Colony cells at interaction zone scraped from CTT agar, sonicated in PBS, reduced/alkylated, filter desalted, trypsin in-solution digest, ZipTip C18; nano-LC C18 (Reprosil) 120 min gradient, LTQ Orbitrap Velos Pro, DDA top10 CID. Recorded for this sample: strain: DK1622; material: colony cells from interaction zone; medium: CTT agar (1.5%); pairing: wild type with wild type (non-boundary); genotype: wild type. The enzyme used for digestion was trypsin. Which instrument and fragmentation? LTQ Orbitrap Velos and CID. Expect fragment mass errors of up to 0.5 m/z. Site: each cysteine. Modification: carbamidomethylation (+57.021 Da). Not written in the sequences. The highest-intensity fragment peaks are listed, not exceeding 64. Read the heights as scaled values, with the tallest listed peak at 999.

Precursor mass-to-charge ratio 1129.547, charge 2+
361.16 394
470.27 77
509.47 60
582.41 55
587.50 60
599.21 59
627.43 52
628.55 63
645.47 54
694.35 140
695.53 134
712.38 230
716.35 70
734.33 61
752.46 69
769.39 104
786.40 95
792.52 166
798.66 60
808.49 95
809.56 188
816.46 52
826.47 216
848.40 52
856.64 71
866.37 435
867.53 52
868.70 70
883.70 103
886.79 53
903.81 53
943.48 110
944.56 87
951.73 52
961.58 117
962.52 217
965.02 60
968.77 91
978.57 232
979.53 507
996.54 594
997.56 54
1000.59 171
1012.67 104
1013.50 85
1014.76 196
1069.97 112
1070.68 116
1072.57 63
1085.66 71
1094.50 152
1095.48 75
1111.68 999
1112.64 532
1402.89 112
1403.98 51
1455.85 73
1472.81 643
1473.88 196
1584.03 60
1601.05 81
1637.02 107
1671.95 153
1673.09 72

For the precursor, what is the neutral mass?
(m/z − 1.00728) × 2 = 2257.079 Da.

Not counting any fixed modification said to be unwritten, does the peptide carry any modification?
No, none.

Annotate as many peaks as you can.
470.27 (b(5)-H2O); 587.50 (b(6)); 769.39 (b(8)-NH3); 786.40 (b(8)); 856.64 (y(8)); 866.37 (b(9)-NH3); 867.53 (b(9)-NH3 iso1); 883.70 (b(9)); 965.02 (y(18)²⁺); 1012.67 (y(9)); 1013.50 (y(9) iso1); 1014.76 (y(19)²⁺); 1402.89 (b(13)); 1403.98 (b(13) iso1); 1455.85 (y(13)-NH3); 1472.81 (y(13)); 1473.88 (y(13) iso1); 1584.03 (y(14)-NH3); 1601.05 (y(14)); 1637.02 (b(15)); 1671.95 (y(15)); 1673.09 (y(15) iso1)

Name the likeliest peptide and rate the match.
* DDVTGVAQPSFERPHALGFNT: 98%